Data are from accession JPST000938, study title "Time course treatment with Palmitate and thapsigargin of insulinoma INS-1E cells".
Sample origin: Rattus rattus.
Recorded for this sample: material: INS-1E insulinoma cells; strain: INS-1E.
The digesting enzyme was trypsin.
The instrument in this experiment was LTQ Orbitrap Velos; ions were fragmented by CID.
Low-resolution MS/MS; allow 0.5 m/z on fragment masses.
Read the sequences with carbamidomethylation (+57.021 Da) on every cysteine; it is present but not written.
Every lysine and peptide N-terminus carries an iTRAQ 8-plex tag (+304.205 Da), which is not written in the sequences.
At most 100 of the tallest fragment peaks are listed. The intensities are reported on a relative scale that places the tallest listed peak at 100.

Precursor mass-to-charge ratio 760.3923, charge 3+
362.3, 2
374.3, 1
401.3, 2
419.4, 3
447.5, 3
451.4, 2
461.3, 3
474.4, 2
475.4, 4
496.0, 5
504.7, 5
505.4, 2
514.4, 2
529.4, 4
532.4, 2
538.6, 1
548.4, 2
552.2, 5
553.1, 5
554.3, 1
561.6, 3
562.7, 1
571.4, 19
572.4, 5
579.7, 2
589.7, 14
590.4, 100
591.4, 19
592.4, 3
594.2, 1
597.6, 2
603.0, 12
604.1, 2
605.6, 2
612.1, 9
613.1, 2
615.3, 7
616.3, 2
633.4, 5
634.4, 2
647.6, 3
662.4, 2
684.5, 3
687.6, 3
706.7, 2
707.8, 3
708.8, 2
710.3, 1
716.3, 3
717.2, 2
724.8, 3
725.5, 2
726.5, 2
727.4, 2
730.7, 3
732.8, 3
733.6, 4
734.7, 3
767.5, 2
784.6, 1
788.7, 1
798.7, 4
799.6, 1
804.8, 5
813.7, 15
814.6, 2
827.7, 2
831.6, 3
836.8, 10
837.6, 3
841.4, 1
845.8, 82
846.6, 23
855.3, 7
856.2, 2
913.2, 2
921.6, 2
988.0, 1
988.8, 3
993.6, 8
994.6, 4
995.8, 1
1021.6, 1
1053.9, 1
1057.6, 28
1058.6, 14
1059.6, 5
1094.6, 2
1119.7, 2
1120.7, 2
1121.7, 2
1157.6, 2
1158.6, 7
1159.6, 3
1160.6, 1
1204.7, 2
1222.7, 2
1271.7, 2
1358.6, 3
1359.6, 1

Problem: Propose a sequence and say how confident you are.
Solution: GIDPPHSLTPEM[+15.9949]IPPSDR
Confidence: 99%

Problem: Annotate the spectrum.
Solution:
m/z 474.4: y4
m/z 571.4: y5
m/z 684.5: y6
m/z 831.6: y7
m/z 1057.6: y9
m/z 529.4: y9²⁺
m/z 1158.6: y10
m/z 1358.6: y12
m/z 845.8: y15²⁺
m/z 362.3: b1
m/z 475.4: b2
m/z 590.4: b3
m/z 687.6: b4
m/z 921.6: b6
m/z 461.3: b6²⁺
m/z 1222.7: b9
m/z 612.1: b9²⁺
m/z 1204.7: b9-H2O
m/z 447.5: a2
m/z 836.8: y15-H2O²⁺ or y15-NH3²⁺
m/z 591.4: b3 isotope
m/z 1058.6: y9 isotope
m/z 1159.6: y10 isotope
m/z 1359.6: y12 isotope

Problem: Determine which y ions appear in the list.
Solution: y4, y5, y6, y7, y9, y10, y12 and y15.

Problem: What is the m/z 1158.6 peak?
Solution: m/z: 1158.6 | Ion: y10 | Description: the last 10 residues (TPEMIPPSDR), charge 1+

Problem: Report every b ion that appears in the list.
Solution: b1, b2, b3, b4, b6 and b9.

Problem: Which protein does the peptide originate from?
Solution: Epidermal growth factor receptor substrate 15 (Eps15, A7BFV9, Rattus norvegicus), residues 296 to 313.